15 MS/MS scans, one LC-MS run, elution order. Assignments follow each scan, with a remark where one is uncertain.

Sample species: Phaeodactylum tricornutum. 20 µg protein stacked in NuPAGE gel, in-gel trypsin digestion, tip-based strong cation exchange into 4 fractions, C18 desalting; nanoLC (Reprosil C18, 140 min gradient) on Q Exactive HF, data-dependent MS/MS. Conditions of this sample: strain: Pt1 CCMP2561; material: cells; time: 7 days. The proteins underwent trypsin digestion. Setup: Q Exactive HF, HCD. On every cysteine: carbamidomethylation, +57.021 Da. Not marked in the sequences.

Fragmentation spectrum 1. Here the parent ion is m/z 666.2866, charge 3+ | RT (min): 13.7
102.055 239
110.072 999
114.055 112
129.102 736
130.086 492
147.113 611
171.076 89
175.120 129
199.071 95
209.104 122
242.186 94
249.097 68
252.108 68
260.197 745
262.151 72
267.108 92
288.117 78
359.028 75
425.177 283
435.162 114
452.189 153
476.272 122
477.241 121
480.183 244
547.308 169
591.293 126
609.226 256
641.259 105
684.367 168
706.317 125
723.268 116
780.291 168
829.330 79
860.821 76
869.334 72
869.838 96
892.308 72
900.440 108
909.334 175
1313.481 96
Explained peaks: 147.11 = y(1) +K; 260.20 = y(2) +L; 476.27 = y(4) +TD; 547.31 = y(5) +A; 684.37 = y(6) +H; 900.44 = y(8) +SE; 114.06 = b(1) +[Acetyl]-A; 480.18 = b(4) +DNH; 609.23 = b(5) +E; 723.27 = b(6) +N; 780.29 = b(7) +G; 909.33 = b(8) +E; 1313.48 = b(12); 869.33 = b(16)^2; 129.10 = y(1)-H2O; 130.09 = y(1)-NH3; 242.19 = y(2)-H2O; 892.31 = b(8)-NH3; 860.82 = b(16)-NH3^2; 452.19 = a(4); 209.10 = internal HA; 249.10 = internal HE-H2O; 252.11 = internal NH; 267.11 = internal HE; 288.12 = internal ATD; 425.18 = internal SEHA; 102.06 = imm E; 110.07 = imm H; 869.84 = b(16)^2+i
Candidate peptides:
* [Acetyl]-ADNHENGESTSEHATDLK, probability 99%

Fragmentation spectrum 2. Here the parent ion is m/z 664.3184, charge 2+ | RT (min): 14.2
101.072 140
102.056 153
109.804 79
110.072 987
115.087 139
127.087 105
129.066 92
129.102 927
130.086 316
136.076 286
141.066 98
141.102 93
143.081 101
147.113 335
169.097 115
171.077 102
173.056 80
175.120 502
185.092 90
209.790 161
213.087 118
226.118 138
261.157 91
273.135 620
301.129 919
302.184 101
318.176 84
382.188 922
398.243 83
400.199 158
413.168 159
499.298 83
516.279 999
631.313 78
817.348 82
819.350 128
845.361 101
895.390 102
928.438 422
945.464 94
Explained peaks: 147.11 = y(1) +K; 261.16 = y(3) +GG; 318.18 = y(4) +G; 516.28 = y(6) +PT; 631.31 = y(7) +D; 928.44 = y(10) +PAE; 301.13 = b(2) +HY; 400.20 = b(3) +V; 129.10 = y(1)-H2O; 130.09 = y(1)-NH3; 382.19 = b(3)-H2O; 273.14 = a(2); 141.10 = internal PA-CO; 169.10 = internal PA; 185.09 = internal DP-CO; 213.09 = internal DP; 413.17 = internal PAED; 102.06 = imm E; 110.07 = imm H; 136.08 = imm Y
Candidate peptides:
* HYVPAEDPTGGGK, probability 99%

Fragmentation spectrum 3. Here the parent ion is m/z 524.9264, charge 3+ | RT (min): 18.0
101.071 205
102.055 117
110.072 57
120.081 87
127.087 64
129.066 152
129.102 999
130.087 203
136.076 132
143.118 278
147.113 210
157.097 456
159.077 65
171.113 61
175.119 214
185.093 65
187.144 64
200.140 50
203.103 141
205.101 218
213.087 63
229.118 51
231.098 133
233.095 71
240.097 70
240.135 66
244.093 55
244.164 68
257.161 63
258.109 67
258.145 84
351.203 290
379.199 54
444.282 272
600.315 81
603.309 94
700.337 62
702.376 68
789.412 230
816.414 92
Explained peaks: 147.11 = y(1) +K; 702.38 = y(6); 157.10 = b(2) +GV; 130.09 = y(1)-NH3; 258.15 = y(2)-NH3; 700.34 = y(12)-NH3^2; 129.10 = a(2); 257.16 = a(3); 101.07 = imm Q; 102.06 = imm E
Candidate peptides:
* GVQDAEDRLNEAQK, probability 60%

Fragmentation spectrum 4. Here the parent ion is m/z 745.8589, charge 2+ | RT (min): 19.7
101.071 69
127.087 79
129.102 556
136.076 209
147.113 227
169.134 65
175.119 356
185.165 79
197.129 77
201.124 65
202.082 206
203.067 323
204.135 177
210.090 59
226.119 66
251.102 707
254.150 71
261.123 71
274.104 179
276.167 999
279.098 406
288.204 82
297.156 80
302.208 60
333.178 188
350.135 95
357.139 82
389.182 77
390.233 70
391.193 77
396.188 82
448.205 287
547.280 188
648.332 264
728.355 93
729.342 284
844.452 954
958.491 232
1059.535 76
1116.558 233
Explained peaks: 175.12 = y(1) +R; 276.17 = y(2) +T; 391.19 = y(3) +D; 547.28 = y(5) +GV; 648.33 = y(6) +T; 844.45 = y(8) +PV; 958.49 = y(9) +N; 1059.54 = y(10) +T; 1116.56 = y(11) +G; 203.07 = b(2) +SD; 274.10 = b(3) +A; 357.14 = b(4)-H2O; 169.13 = internal PV-CO; 197.13 = internal PV; 201.12 = internal VT
Candidate peptides:
* SDATGTNPVTGVDTR, probability 99%

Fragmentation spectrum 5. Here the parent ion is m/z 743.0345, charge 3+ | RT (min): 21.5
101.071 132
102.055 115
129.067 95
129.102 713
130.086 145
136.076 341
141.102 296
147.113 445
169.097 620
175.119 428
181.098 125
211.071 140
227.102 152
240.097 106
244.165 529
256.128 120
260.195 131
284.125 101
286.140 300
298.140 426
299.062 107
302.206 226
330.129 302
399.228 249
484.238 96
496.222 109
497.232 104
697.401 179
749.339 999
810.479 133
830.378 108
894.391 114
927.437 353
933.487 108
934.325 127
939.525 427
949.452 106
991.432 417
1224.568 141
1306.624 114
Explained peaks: 147.11 = y(1) +K; 244.17 = y(2) +P; 894.39 = y(8); 991.43 = y(9) +P; 496.22 = y(9)^2; 697.40 = b(6); 810.48 = b(7) +I; 939.53 = b(8) +E; 129.10 = y(1)-H2O; 130.09 = y(1)-NH3; 927.44 = y(9)-CH4SO; 1224.57 = y(12)-CH4SO; 298.14 = internal EPA; 101.07 = imm Q; 102.06 = imm E
Candidate peptides:
* KLAQQQIEPAEPTM[Oxidation]ADDTPK, probability 90%

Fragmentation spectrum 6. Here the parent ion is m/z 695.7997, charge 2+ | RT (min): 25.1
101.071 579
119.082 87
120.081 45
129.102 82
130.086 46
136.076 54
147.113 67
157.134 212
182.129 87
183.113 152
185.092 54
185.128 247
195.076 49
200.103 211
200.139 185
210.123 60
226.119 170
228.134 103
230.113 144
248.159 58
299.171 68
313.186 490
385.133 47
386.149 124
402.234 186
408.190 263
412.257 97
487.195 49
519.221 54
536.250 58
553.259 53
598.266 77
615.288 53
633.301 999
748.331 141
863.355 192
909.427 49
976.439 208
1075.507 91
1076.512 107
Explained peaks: 147.11 = y(1) +K; 402.23 = y(4) +PSA; 230.11 = b(2) +TQ; 129.10 = y(1)-H2O; 130.09 = y(1)-NH3; 200.14 = y(2)-H2O; 101.07 = imm Q; 120.08 = imm F; 136.08 = imm Y
Candidate peptides:
* TQYSFSCDPSAK, probability 90%
Probable second peptide in the scan: LAQVIDDPQCTK, charge 2, m/z 694.35; its peaks: 185.13 = b(2); 248.16 = y(2); 313.19 = b(3); 408.19 = y(3); 412.26 = b(4); 536.25 = y(4); 633.30 = y(5); 748.33 = y(6); 863.36 = y(7); 976.44 = y(8); 1075.51 = y(9)

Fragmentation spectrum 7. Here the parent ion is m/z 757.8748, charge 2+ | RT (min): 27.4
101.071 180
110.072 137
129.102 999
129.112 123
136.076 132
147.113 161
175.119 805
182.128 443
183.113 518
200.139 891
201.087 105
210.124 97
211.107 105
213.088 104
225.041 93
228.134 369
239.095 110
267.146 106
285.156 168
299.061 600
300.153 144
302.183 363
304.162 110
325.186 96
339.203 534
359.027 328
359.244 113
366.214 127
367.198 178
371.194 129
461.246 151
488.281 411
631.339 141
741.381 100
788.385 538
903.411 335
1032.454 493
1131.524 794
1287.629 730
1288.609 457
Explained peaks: 175.12 = y(1) +R; 359.24 = y(3) +IA; 488.28 = y(4) +E; 788.39 = y(7) +QGD; 903.41 = y(8) +D; 1032.45 = y(9) +E; 1131.52 = y(10) +V; 1287.63 = y(12) +GV; 228.13 = b(2) +QV; 285.16 = b(3) +G; 210.12 = b(2)-H2O; 211.11 = b(2)-NH3; 267.15 = b(3)-H2O; 366.21 = b(4)-H2O; 367.20 = b(4)-NH3; 101.07 = a(1); 200.14 = a(2); 129.11 = imm R
Candidate peptides:
* QVGVVEDQGDEIAR, probability 99%

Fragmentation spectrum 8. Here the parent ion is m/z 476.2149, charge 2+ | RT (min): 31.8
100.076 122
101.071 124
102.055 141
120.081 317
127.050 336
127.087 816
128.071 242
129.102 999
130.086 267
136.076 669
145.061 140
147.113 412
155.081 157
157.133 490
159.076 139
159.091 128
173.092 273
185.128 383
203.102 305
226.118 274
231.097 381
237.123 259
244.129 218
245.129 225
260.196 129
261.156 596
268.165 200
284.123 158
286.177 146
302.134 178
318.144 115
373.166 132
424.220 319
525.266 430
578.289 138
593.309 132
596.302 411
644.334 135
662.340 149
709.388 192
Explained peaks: 147.11 = y(1) +K; 260.20 = y(2) +L; 593.31 = y(4) +WM[Oxidation]; 129.10 = y(1)-H2O; 130.09 = y(1)-NH3; 145.06 = a(2); 159.09 = imm W
Candidate peptides:
* GDADWM[Oxidation]LK, probability 90%

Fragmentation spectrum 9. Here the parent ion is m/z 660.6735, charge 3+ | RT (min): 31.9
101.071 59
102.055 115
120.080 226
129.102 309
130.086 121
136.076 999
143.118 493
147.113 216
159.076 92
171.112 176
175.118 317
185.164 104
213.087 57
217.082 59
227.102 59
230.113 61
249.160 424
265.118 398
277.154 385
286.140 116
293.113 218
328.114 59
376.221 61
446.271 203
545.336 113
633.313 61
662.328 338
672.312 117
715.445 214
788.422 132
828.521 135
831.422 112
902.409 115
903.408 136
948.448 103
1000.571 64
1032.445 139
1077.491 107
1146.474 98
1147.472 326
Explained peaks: 147.11 = y(1) +K; 446.27 = y(5); 545.34 = y(6) +V; 715.45 = y(8) +GL; 828.52 = y(9) +L; 293.11 = b(2) +YE; 129.10 = y(1)-H2O; 130.09 = y(1)-NH3; 265.12 = a(2); 230.11 = internal TGA; 101.07 = imm Q; 102.06 = imm E; 136.08 = imm Y
Candidate peptides:
* YETGATAENQSLGLVGGGKK, probability 90%

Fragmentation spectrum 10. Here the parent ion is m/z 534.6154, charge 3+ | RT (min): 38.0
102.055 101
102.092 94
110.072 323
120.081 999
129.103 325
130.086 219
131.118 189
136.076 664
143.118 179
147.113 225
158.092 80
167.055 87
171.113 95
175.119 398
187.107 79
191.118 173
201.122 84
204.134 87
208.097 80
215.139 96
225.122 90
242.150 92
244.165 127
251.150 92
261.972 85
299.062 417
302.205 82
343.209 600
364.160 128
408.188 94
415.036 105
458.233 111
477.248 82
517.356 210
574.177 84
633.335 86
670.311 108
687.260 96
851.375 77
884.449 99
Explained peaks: 175.12 = y(1) +R; 343.21 = y(3) +PA; 458.23 = y(4) +D; 670.31 = y(6) +PD; 884.45 = y(8) +LT; 242.15 = b(2) +IQ; 158.09 = y(1)-NH3; 225.12 = b(2)-NH3; 364.16 = internal PEH; 477.25 = internal PEHL; 102.06 = imm E; 110.07 = imm H
Candidate peptides:
* IQPEHLLTPDDPAR, probability 90%

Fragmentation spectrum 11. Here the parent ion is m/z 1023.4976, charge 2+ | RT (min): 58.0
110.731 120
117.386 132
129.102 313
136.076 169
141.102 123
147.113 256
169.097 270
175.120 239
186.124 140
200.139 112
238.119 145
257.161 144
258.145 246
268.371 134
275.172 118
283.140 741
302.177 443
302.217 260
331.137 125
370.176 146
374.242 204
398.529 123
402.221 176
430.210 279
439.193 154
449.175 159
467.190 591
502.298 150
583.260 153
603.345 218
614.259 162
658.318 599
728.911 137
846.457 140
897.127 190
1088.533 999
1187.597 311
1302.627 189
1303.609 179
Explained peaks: 147.11 = y(1) +K; 275.17 = y(2) +Q; 374.24 = y(3) +V; 502.30 = y(4) +Q; 603.35 = y(5) +T; 1088.53 = y(11); 1187.60 = y(12) +V; 1302.63 = y(13) +D; 370.18 = b(5); 129.10 = y(1)-H2O; 257.16 = y(2)-H2O; 258.15 = y(2)-NH3; 467.19 = b(6)-NH3; 614.26 = b(7)-NH3; 283.14 = internal PAN; 430.21 = internal PANF; 658.32 = internal PANFLD
Candidate peptides:
* GGSPANFLDVGGGANETQVQK, probability 90%

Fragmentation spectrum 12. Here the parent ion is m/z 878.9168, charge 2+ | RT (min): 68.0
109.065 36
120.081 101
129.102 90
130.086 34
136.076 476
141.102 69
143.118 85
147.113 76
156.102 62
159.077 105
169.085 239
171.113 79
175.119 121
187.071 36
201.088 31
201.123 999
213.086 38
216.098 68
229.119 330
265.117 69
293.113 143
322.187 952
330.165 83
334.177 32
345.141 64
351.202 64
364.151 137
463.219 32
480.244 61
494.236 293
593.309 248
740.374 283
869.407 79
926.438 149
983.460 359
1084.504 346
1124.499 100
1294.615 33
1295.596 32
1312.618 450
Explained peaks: 147.11 = y(1) +K; 351.20 = y(3) +GF; 480.24 = y(4) +E; 1124.50 = y(10); 1294.62 = y(12) +AV; 171.11 = b(2) +AV; 334.18 = b(3) +Y; 463.22 = b(4) +E; 129.10 = y(1)-H2O; 130.09 = y(1)-NH3; 143.12 = a(2); 120.08 = imm F; 136.08 = imm Y
Candidate peptides:
* AVYEAVTDDEALEGFK, probability 90%

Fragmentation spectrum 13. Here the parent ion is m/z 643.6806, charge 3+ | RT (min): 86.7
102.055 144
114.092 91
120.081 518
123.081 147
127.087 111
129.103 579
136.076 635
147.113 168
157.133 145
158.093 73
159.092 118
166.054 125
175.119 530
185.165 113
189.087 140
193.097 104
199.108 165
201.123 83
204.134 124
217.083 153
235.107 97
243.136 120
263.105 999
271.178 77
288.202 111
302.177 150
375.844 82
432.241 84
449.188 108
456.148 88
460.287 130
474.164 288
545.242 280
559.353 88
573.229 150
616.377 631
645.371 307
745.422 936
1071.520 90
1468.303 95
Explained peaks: 175.12 = y(1) +R; 288.20 = y(2) +I; 460.29 = y(4) +TA; 559.35 = y(5) +V; 616.38 = y(6) +G; 745.42 = y(7) +E; 217.08 = b(2) +SE; 1071.52 = b(10); 158.09 = y(1)-NH3; 271.18 = y(2)-NH3; 189.09 = a(2); 102.06 = imm E
Candidate peptides:
* SEDALKELNAIEGVTAIR, probability 90%

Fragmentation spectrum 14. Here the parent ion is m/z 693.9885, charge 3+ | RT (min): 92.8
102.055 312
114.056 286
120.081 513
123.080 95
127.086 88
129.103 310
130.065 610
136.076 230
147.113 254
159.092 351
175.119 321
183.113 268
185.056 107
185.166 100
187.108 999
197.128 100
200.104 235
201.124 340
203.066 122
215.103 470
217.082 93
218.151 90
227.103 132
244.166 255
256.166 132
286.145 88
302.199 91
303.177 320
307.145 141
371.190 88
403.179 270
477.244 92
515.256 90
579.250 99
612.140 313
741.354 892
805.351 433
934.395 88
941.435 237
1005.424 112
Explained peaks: 175.12 = y(1) +R; 303.18 = y(2) +Q; 579.25 = y(4) +M[Oxidation]E; 805.35 = y(6) +PE; 403.18 = y(6)^2; 934.40 = y(7) +E; 1005.42 = y(8) +A; 215.10 = b(2) +DV; 515.26 = y(4)-CH4SO; 741.35 = y(6)-CH4SO; 941.44 = y(8)-CH4SO; 187.11 = a(2); 102.06 = imm E; 120.08 = imm F; 159.09 = imm W
Candidate peptides:
* DVAQFLNWTAEPEM[Oxidation]EQR, probability 99%

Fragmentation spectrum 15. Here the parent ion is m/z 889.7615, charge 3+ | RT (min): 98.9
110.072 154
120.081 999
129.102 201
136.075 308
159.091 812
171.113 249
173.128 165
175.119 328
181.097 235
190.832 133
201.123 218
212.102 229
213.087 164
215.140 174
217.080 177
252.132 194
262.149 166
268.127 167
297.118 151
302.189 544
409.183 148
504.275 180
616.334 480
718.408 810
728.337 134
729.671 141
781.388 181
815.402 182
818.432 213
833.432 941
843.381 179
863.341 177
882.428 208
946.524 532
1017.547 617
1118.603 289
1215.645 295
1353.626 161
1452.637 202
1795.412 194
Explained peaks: 175.12 = y(1) +R; 262.15 = y(2) +S; 504.28 = y(4) +EI; 718.41 = y(6) +TL; 833.43 = y(7) +D; 946.52 = y(8) +I; 1017.55 = y(9) +A; 1118.60 = y(10) +T; 1215.65 = y(11) +P; 843.38 = b(7); 1452.64 = b(12); 173.13 = internal IS-CO; 201.12 = internal IS; 213.09 = internal PD; 215.14 = internal TL; 217.08 = internal DT; 110.07 = imm H; 120.08 = imm F; 136.08 = imm Y; 159.09 = imm W
Candidate peptides:
* AGVWYEHPDYFSPTAIDTLEISR, probability 90%